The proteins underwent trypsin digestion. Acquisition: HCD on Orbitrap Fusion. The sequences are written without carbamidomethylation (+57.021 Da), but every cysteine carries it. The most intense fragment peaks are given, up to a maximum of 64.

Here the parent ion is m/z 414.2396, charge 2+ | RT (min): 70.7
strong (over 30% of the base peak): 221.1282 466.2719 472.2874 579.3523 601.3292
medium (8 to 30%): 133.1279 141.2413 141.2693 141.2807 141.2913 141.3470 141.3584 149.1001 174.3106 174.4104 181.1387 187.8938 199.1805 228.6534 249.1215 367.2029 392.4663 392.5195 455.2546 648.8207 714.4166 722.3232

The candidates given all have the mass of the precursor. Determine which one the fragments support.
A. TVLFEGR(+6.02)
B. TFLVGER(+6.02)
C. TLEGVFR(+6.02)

Option B.

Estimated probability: 98%
Marked peaks: 181.1387 = y1, 221.1282 = a2, 249.1215 = b2, 367.2029 = y3, 466.2719 = y4, 579.3523 = y5